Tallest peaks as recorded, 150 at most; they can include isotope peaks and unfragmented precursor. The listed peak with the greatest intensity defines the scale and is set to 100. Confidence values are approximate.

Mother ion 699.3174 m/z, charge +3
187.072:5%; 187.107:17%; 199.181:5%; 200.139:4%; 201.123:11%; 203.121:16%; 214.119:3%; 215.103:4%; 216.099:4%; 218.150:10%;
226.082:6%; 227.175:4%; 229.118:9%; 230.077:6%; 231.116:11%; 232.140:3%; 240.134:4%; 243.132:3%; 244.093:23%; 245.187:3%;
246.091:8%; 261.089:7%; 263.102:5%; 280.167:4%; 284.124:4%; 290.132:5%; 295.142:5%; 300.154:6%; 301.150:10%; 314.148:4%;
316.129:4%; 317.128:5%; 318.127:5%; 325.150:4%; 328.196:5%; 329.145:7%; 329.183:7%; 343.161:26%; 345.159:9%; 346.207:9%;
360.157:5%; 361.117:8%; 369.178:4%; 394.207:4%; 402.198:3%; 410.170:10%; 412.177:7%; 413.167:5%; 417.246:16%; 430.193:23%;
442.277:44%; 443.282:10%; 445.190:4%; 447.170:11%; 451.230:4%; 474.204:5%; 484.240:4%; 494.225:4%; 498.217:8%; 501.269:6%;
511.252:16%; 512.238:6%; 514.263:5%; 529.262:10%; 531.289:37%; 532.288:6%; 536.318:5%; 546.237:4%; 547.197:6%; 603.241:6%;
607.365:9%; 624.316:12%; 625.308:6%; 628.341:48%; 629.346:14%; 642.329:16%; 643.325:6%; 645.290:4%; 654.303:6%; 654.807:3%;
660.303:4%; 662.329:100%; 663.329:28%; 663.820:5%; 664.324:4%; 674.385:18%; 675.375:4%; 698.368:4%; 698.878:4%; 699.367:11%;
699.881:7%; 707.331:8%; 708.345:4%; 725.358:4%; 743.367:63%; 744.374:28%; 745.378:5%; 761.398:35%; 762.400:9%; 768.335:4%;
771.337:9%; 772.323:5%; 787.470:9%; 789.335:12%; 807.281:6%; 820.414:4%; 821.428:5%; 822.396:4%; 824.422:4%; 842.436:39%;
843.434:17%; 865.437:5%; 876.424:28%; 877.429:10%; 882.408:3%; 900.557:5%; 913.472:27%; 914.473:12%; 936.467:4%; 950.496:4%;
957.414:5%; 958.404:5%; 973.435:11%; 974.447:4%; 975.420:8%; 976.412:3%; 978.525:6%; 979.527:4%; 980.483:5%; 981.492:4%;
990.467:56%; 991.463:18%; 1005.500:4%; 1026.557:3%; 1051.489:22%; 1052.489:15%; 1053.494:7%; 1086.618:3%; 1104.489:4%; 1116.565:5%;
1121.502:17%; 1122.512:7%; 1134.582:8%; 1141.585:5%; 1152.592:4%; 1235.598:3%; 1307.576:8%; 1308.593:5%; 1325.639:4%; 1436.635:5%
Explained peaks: 218.150 (y(2)), 346.207 (y(3)), 417.246 (y(4)), 531.289 (y(5)), 662.329 (y(6)), 761.398 (y(7)), 876.424 (y(8)), 990.467 (y(9)), 1121.502 (y(10)), 1307.576 (y(11)), 654.303 (y(11) 2+), 1436.635 (y(12)), 187.107 (b(2)), 301.150 (b(3)), 430.193 (b(4)), 529.262 (b(5)), 660.303 (b(6)), 975.420 (b(8)), 200.139 (y(2)-H2O), 201.123 (y(2)-NH3), 328.196 (y(3)-H2O), 329.183 (y(3)-NH3), 514.263 (y(5)-NH3), 973.435 (y(9)-NH3), 1104.489 (y(10)-NH3), 284.124 (b(3)-NH3), 413.167 (b(4)-NH3), 511.252 (b(5)-H2O), 512.238 (b(5)-NH3), 771.337 (b(7)-H2O), 772.323 (b(7)-NH3), 957.414 (b(8)-H2O), 958.404 (b(8)-NH3), 402.198 (a(4)), 501.269 (a(5)), 203.121 (internal VM-CO), 214.119 (internal VN), 215.103 (internal N[+0.9840]V), 216.099 (internal NE-CO), 226.082 (internal NE-H2O), 229.118 (internal EV), 230.077 (internal NN[+0.9840]), 231.116 (internal VM), 244.093 (internal NE), 246.091 (internal MN), 261.089 (internal ME), 290.132 (internal WM-CO), 314.148 (internal NAQ), 316.129 (internal EW), 317.128 (internal MNA), 318.127 (internal WM), 325.150 (internal VNE-H2O), 329.145 (internal NN[+0.9840]V), 343.161 (internal VNE), 345.159 (internal VMN), 360.157 (internal EVM), 361.117 (internal MNN[+0.9840]), 447.170 (internal MEW), 474.204 (internal NEVM), 546.237 (internal VMEW), 547.197 (internal WMNN[+0.9840]), 532.288 (y(5) 13C), 654.807 (y(11) 2+ 13C), 663.329 (y(6) 13C), 762.400 (y(7) 13C), 877.429 (y(8) 13C), 991.463 (y(9) 13C), 1122.512 (y(10) 13C)
Best candidate: SVNEVMEWMNN[+0.9840]VMNAQAK
Assignment confidence: 98%
Not ruled out: none found
Modified residues: deamidation on N11; Chemical formula: C87H138N24O30S3; Bonds covered: 15 of 17; Taxon: Homo sapiens; Neutral mass: 2094.930 Da; Residues the ladder does not order: S1-V2, A17-K18

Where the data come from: Species of origin: Homo sapiens. Recorded for this sample: run type: fraction series; material: cell lysate tryptic digest; method: 2D SCX-RP UHPLC-MS/MS, long gradients; fraction: SCX 20 mM salt step. Proteolysis: trypsin. Tandem mass spectra were obtained by HCD.